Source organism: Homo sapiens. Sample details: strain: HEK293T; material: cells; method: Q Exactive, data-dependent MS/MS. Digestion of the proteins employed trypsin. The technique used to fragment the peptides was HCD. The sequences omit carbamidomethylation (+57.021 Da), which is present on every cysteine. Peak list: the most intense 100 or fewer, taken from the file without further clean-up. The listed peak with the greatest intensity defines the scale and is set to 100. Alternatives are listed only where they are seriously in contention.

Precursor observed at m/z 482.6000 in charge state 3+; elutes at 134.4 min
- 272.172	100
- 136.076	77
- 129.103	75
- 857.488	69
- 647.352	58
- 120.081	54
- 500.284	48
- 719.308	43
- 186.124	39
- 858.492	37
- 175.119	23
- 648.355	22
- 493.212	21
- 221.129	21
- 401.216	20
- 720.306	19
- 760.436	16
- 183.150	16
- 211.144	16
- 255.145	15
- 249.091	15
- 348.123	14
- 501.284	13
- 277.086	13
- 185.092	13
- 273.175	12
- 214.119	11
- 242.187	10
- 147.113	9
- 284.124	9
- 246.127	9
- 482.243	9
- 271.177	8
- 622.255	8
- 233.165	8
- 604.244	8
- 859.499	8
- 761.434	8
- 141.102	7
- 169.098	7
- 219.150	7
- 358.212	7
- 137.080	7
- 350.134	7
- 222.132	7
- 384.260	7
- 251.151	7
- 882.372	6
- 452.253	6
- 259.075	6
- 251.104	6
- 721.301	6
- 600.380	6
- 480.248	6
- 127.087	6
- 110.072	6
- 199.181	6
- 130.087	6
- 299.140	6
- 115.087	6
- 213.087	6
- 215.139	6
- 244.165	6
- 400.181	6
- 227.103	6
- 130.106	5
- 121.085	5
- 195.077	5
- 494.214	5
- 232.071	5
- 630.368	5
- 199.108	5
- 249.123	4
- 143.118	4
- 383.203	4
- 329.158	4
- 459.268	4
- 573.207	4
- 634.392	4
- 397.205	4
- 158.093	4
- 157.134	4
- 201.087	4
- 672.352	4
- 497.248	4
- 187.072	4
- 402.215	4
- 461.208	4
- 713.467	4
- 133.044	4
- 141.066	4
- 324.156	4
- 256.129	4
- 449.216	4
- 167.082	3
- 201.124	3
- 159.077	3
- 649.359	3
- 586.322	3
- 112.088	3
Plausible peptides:
* M(+15.99)EALKPLFVEPR | high
Mods: oxidation on M1; Calculated monoisotopic mass: 1444.7748 Da; Error: +2.3 ppm; Species: Homo sapiens; Measured neutral mass: 1444.778 Da; Order taken from the database: M1-E2
Marked peaks: immonium R-NH3 112.088, immonium F 120.081, immonium F iso1 121.085, y1-NH3 158.093, y1 175.119, internal-PL-CO 183.150, internal-EP-CO 199.108, internal-EA 201.087, internal-PL 211.144, b2-CH4SO 213.087, internal-EP 227.103, internal-LK 242.187, a2 249.091, y2-NH3 255.145, b2-H2O 259.075, y2 272.172, y2 iso1 273.175, b2 277.086, b3-CH4SO 284.124, b3 348.123, internal-PLF 358.212, y3-H2O 383.203, b4-CH4SO 397.205, y3 401.216, b4 461.208, y4 500.284, y4 iso1 501.284, internal-PLFVE 586.322, y5 647.352, y5 iso1 648.355, y5 iso2 649.359, y6 760.436, y6 iso1 761.434, y7 857.488, y7 iso1 858.492, y7 iso2 859.499